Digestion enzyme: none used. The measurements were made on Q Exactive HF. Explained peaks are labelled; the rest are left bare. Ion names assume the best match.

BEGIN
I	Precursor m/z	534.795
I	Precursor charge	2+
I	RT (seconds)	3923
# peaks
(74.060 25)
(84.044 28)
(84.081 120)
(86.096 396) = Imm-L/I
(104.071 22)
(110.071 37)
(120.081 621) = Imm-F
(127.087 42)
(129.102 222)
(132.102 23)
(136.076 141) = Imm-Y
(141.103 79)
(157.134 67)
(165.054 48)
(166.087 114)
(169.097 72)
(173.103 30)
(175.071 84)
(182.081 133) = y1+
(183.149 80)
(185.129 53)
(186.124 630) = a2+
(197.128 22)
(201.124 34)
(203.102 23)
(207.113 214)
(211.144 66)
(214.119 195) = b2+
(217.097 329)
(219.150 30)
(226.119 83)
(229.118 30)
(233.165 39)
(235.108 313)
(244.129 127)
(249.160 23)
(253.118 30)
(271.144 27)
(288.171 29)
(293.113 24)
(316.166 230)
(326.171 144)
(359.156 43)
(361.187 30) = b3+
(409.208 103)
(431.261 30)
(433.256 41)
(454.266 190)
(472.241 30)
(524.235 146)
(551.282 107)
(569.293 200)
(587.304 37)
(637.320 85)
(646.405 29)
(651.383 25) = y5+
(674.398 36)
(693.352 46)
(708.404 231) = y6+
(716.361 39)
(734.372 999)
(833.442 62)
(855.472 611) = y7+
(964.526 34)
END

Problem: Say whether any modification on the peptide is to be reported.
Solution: Negative.

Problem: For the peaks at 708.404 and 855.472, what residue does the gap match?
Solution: Delta = 147.068; match: phenylalanine (F) (residue mass 147.068).

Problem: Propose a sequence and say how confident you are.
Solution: NVFGLRSIY (good, 95%)
Apparently also in the isolation window: FSVPLDKDF, charge 2, m/z 534.27; its peaks: y1+ 166.087, b2+ 235.108, y3+ 409.208, y4+ 524.235, y5+ 637.320, y6+ 734.372, y7+ 833.442